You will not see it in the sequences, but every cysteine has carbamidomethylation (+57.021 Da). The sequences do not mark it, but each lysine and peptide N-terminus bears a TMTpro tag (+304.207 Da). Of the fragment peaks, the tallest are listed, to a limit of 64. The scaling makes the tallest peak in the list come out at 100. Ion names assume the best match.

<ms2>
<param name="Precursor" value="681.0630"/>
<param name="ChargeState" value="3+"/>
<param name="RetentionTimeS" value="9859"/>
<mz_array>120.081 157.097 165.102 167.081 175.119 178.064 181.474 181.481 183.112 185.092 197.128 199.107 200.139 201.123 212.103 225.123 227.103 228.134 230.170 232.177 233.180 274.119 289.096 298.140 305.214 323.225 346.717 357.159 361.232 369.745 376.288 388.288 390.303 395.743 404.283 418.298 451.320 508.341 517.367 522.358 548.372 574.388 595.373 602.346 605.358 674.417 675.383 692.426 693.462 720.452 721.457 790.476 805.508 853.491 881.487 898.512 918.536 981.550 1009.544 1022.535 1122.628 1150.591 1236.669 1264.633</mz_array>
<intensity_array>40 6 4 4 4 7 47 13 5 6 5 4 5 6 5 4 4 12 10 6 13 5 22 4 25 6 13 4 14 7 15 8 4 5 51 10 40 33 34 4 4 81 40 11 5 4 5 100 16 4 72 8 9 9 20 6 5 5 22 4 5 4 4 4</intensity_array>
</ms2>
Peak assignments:
m/z 120.081: immonium F
m/z 157.097: int(PS-CO)
m/z 167.081: int(PS-H2O)
m/z 185.092: int(PS)
m/z 200.139: int(LN-CO)
m/z 228.134: int(LN)
m/z 289.096: int(CQ)
m/z 305.214: cleaved tag
m/z 346.717: y4(2+)
m/z 376.288: a1
m/z 404.283: b1
m/z 451.320: y1
m/z 508.341: y2
m/z 517.367: b2
m/z 574.388: b3
m/z 595.373: y3
m/z 674.417: y4-H2O
m/z 675.383: precursor-NH3(3+)
m/z 692.426: y4
m/z 693.462: a4
m/z 721.457: b4
m/z 805.508: y5
m/z 853.491: a5
m/z 881.487: b5
m/z 981.550: a6
m/z 1009.544: b6
m/z 1122.628: b7
m/z 1236.669: b8
Putative IDs:
1. VLGFCQLNLPSGK | 0.99
Formula: C80[13C]14H155N19[15N]4O24S | Theoretical neutral mass: 2040.1687 Da | Observed mass: 2040.167 Da | Residues the ladder does not order: none

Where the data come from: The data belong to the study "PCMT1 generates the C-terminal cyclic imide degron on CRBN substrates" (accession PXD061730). The study covers Homo sapiens and Mus musculus. Sample conditions: run type: fraction series; material: hippocampus; tmt channels: wild type and Crbn knockout mice (4 each); fraction: 14. Enzymatic digestion was performed using trypsin. The fragmentation method was HCD, and the measurements were made on Orbitrap Eclipse.